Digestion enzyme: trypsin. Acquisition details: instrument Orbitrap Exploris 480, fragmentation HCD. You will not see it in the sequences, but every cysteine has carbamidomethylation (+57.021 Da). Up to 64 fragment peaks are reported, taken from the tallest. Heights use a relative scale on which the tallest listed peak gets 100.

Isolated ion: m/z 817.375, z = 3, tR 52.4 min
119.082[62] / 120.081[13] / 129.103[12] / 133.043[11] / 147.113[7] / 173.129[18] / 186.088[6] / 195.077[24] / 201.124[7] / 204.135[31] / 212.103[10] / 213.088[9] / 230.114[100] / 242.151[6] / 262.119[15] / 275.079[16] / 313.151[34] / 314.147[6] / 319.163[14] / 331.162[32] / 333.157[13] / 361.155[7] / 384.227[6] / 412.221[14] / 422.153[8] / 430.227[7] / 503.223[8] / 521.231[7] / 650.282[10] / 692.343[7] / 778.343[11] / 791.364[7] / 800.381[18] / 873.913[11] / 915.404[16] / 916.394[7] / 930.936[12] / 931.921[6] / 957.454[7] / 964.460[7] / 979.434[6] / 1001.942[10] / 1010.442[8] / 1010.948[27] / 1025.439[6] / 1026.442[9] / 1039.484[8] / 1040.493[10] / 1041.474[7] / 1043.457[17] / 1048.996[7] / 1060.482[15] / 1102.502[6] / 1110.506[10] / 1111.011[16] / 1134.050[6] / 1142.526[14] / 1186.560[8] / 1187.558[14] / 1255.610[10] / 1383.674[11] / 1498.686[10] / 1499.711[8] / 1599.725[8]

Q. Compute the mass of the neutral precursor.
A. With 1.00728 as the proton mass, (m/z − 1.00728) × 3 = 2449.103 Da.

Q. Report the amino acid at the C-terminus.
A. K, that is, lysine.

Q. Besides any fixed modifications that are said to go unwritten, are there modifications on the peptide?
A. Yes - oxidation on W18.

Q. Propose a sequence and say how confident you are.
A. TQTVCNFTDGALVQHQEW[+15.9949]DGK (90%)

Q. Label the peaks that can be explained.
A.
* 147.113 = y1 +K
* 204.135 = y2 +G
* 319.163 = y3 +D
* 521.231 = y4 +W[+15.9949]
* 650.282 = y5 +E
* 778.343 = y6 +Q
* 915.404 = y7 +H
* 1043.457 = y8 +Q
* 1142.526 = y9 +V
* 1255.610 = y10 +L
* 1383.674 = y12 +GA
* 692.343 = y12^2+
* 1498.686 = y13 +D
* 1599.725 = y14 +T
* 800.381 = y14^2+
* 873.913 = y15^2+ +F
* 930.936 = y16^2+ +N
* 1010.948 = y17^2+ +C
* 1060.482 = y18^2+ +V
* 1111.011 = y19^2+ +T
* 230.114 = b2 +TQ
* 331.162 = b3 +T
* 430.227 = b4 +V
* 129.103 = y1-H2O
* 503.223 = y4-H2O
* 1025.439 = y8-H2O
* 1026.442 = y8-NH3
* 791.364 = y14-H2O^2+
* 1001.942 = y17-H2O^2+
* 1102.502 = y19-NH3^2+
* 212.103 = b2-H2O
* 213.088 = b2-NH3
* 313.151 = b3-H2O
* 412.221 = b4-H2O
* 173.129 = internal TV-CO
* 201.124 = internal TV
* 242.151 = internal GAL
* 262.119 = internal NF
* 275.079 = internal CN
* 361.155 = internal TVC
* 422.153 = internal CNF
* 120.081 = imm(F)
* 133.043 = imm(C(cam))

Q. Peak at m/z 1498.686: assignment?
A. The peak at m/z 1498.686 belongs to y13, i.e. the last 13 residues (DGALVQHQEWDGK), charge 1+.

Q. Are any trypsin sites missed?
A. Count: 0.